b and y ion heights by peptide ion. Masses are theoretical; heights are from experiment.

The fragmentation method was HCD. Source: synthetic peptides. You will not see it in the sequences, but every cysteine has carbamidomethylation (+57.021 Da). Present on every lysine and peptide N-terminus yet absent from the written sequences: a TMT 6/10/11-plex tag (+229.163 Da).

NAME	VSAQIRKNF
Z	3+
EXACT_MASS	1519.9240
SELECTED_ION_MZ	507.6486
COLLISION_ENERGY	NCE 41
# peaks
166.086 143 "y1" / 329.239 365 "b1" / 416.271 444 "b2" / 442.779 127 "b6 2+" / 487.308 888 "b3"
553.338 111 "y7 2+" / 596.854 412 "y8 2+" / 615.366 999 "b4" / 637.387 460 "y3" / 728.450 206 "b5"
884.552 111 "b6" / 1192.700 254 "y8"
//

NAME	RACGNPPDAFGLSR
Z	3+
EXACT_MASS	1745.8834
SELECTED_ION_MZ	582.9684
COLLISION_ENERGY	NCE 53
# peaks
175.119 999 "y1" / 193.639 360 "b1 2+" / 229.158 40 "b2 2+" / 262.151 230 "y2" / 309.173 140 "b3 2+"
337.684 150 "b4 2+" / 375.235 80 "y3" / 386.271 260 "b1" / 394.705 619 "b5 2+" / 432.257 310 "y4"
443.232 230 "b6 2+" / 457.308 390 "b2" / 491.758 30 "b7 2+" / 549.272 300 "b8 2+" / 579.325 160 "y5"
584.790 20 "b9 2+" / 617.339 90 "b3" / 650.362 579 "y6" / 674.361 170 "b4" / 743.377 310 "b12 2+"
765.389 190 "y7" / 788.404 340 "b5" / 862.442 140 "y8" / 959.495 20 "y9" / 1097.536 50 "b8"
//

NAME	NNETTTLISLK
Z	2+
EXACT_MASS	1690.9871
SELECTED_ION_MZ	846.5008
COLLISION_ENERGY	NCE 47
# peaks
344.213 999 "b1" / 376.276 999 "y1" / 458.256 669 "b2" / 489.360 320 "y2" / 576.392 490 "y3"
587.299 869 "b3" / 688.346 480 "b4" / 689.476 180 "y4" / 789.394 420 "b5" / 802.560 70 "y5"
890.442 400 "b6" / 903.608 30 "y6" / 1003.526 140 "b7" / 1116.610 40 "b8"
//

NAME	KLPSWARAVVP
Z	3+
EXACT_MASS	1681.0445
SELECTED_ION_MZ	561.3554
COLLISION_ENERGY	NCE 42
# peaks
116.071 999 "y1" / 215.139 136 "y2" / 294.218 938 "b1 2+" / 350.760 481 "b2 2+" / 442.802 296 "b4 2+"
535.842 432 "b5 2+" / 541.346 74 "y5" / 571.360 444 "b6 2+" / 587.428 333 "b1" / 612.383 62 "y6"
649.411 296 "b7 2+" / 684.929 222 "b8 2+" / 700.512 148 "b2" / 734.464 173 "b9 2+" / 798.462 86 "y7"
885.494 173 "y8" / 982.547 567 "y9" / 1095.631 136 "y10"
//

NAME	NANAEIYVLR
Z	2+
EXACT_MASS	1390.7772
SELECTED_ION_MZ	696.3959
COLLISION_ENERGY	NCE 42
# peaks
175.119 999 "y1" / 288.203 140 "y2" / 344.213 430 "b1" / 415.250 180 "b2" / 529.293 250 "b3"
550.335 80 "y4" / 600.330 260 "b4" / 663.419 170 "y5" / 729.373 809 "b5" / 792.461 40 "y6"
842.457 330 "b6" / 863.499 50 "y7" / 977.541 70 "y8" / 1005.520 130 "b7" / 1048.579 60 "y9"
1104.589 20 "b8"
//

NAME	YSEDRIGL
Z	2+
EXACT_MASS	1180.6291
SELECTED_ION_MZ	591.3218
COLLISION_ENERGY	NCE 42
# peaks
132.102 250 "y1" / 189.123 370 "y2" / 302.207 50 "y3" / 393.234 500 "b1" / 440.722 729 "b5 2+"
458.309 999 "y4" / 480.266 440 "b2" / 497.264 30 "b6 2+" / 525.775 90 "b7 2+" / 573.336 519 "y5"
609.308 729 "b3" / 702.378 70 "y6" / 724.335 949 "b4" / 789.410 380 "y7"
//

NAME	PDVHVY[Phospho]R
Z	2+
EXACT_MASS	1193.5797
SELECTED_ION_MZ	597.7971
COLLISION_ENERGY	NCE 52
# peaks
175.119 430 "y1" / 327.223 10 "b1" / 339.692 40 "b4 2+" / 418.149 130 "y2" / 442.250 999 "b2"
517.217 90 "y3" / 541.318 320 "b3" / 654.276 60 "y4" / 678.377 70 "b4" / 753.344 100 "y5"
//

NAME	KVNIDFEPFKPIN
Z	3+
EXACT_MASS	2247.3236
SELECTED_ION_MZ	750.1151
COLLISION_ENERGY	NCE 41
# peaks
133.061 30 "y1" / 246.145 40 "y2" / 294.218 90 "b1 2+" / 343.198 100 "y3" / 343.752 70 "b2 2+"
400.773 350 "b3 2+" / 457.315 50 "b4 2+" / 514.829 999 "b5 2+" / 587.428 80 "b1" / 588.363 100 "b6 2+"
652.884 150 "b7 2+" / 686.497 20 "b2" / 700.456 40 "y4" / 701.411 30 "b8 2+" / 800.539 50 "b3"
847.524 10 "y5" / 913.624 20 "b4" / 944.577 60 "y6" / 1028.651 70 "b5" / 1175.719 20 "b6"
1304.761 20 "b7"
//

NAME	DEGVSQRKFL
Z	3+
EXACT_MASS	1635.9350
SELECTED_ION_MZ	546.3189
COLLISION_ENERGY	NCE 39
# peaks
132.102 60 "y1" / 279.170 120 "y2" / 345.197 699 "b1" / 396.768 60 "y4 2+" / 460.798 60 "y5 2+"
474.240 340 "b2" / 501.264 190 "b7 2+" / 504.314 80 "y6 2+" / 531.261 999 "b3" / 553.848 20 "y7 2+"
582.359 430 "y8 2+" / 630.330 589 "b4" / 636.428 320 "y3" / 646.880 559 "y9 2+" / 717.362 190 "b5"
845.420 70 "b6" / 1001.521 60 "b7" / 1007.620 30 "y6"
//

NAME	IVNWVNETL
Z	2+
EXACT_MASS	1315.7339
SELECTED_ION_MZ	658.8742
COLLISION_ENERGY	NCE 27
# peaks
132.102 80 "y1" / 233.150 390 "y2" / 343.254 30 "b1" / 362.192 40 "y3" / 442.323 70 "b2"
476.235 60 "y4" / 556.366 210 "b3" / 742.445 669 "b4" / 841.513 999 "b5" / 955.556 270 "b6"
1084.599 320 "b7" / 1185.646 20 "b8"
//

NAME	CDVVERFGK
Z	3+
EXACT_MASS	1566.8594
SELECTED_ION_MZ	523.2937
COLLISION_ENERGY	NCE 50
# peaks
368.737 20 "y4 2+" / 376.276 90 "y1" / 390.201 150 "b1" / 433.297 210 "y2" / 505.228 999 "b2"
532.327 20 "y7 2+" / 580.366 140 "y3" / 604.296 290 "b3" / 703.365 90 "b4" / 832.407 50 "b5"
//